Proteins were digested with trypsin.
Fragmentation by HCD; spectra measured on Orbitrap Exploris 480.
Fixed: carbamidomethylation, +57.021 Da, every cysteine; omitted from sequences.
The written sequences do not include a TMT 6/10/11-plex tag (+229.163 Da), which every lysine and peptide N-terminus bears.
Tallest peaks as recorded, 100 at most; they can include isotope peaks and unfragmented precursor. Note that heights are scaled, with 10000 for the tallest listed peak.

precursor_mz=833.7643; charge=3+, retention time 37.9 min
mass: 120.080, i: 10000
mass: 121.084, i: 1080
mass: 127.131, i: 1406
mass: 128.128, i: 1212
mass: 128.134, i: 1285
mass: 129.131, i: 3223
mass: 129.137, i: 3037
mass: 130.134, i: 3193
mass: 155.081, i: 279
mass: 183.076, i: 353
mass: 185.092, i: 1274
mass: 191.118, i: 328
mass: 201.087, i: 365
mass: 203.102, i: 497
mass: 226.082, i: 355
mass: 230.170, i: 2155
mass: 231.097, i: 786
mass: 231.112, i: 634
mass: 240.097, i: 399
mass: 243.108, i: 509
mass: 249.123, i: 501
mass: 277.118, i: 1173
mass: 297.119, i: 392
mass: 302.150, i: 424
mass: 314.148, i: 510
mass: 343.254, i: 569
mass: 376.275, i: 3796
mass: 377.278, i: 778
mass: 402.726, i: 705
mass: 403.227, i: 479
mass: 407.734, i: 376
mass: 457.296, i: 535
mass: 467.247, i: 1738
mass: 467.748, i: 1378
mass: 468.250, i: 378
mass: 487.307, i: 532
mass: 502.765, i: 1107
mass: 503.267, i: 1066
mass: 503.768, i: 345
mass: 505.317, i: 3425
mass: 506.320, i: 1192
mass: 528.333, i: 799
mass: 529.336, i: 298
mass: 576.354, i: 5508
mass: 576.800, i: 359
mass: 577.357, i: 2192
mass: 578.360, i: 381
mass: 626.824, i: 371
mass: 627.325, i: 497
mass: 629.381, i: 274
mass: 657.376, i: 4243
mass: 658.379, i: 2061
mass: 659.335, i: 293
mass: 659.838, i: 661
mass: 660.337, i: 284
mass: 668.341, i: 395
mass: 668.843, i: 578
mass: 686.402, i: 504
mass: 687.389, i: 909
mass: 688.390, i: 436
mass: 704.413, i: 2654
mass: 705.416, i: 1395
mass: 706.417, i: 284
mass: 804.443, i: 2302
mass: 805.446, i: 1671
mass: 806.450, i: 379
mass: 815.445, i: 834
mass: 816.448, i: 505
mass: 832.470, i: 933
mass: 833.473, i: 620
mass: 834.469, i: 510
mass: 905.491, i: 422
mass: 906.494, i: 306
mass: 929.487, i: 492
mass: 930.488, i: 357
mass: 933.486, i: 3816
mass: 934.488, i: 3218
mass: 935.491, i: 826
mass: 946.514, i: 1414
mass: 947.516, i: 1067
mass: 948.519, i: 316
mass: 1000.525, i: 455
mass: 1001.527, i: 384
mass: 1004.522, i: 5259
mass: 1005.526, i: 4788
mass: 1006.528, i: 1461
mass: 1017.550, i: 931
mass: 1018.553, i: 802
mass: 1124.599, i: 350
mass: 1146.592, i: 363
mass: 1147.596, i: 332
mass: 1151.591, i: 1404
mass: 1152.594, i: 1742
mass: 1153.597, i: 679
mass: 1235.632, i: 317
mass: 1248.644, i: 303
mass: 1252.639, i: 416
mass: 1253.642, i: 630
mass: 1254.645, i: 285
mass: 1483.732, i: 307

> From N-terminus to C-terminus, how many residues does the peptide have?
A total of 18 residues.

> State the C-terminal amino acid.
Lysine (K)

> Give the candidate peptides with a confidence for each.
INAEFEAFTTEANQQAEK, 99%

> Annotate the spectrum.
- immonium F, 120.080
- immonium F iso1, 121.084
- tag reporter, 127.131
- tag reporter, 128.128
- tag reporter, 128.134
- tag reporter, 129.131
- tag reporter, 129.137
- tag reporter, 130.134
- internal AE-H2O, 183.076
- internal TT-H2O, 185.092
- internal AE, 201.087
- internal TT, 203.102
- intact tag, 230.170
- internal TE, 231.097
- internal FT-H2O, 231.112
- internal NQ, 243.108
- internal FT, 249.123
- internal EF, 277.118
- internal ANQ, 314.148
- b1, 343.254
- y1, 376.275
- y1 iso1, 377.278
- y5-H2O 2+, 407.734
- b2, 457.296
- y2-H2O, 487.307
- y2, 505.317
- y2 iso1, 506.320
- b3, 528.333
- b3 iso1, 529.336
- y3, 576.354
- y3 iso1, 577.357
- y3 iso2, 578.360
- a4, 629.381
- b4, 657.376
- b4 iso1, 658.379
- y4-H2O, 686.402
- y4-NH3, 687.389
- y4-NH3 iso1, 688.390
- y4, 704.413
- y4 iso1, 705.416
- y4 iso2, 706.417
- b5, 804.443
- b5 iso1, 805.446
- b5 iso2, 806.450
- y5-NH3, 815.445
- y5-NH3 iso1, 816.448
- a6, 905.491
- a6 iso1, 906.494
- y6-NH3, 929.487
- y6-NH3 iso1, 930.488
- b6, 933.486
- b6 iso1, 934.488
- b6 iso2, 935.491
- y6, 946.514
- y6 iso1, 947.516
- y6 iso2, 948.519
- y7-NH3, 1000.525
- y7-NH3 iso1, 1001.527
- b7, 1004.522
- b7 iso1, 1005.526
- b7 iso2, 1006.528
- y7, 1017.550
- y7 iso1, 1018.553
- y8, 1146.592
- y8 iso1, 1147.596
- b8, 1151.591
- b8 iso1, 1152.594
- b8 iso2, 1153.597
- b9, 1252.639
- b9 iso1, 1253.642
- b9 iso2, 1254.645

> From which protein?
Histone H1 (EG352_05080, A0A1Z3W158, Chryseobacterium indologenes), residues 8 to 25 (shared; other genes: 2).

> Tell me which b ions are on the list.
b1, b2, b3, b4, b5, b6, b7, b8 and b9.

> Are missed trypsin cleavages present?
It has none.

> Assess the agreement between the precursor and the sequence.
Taking 833.7638 as the calculated m/z, the error equals +0.6 ppm.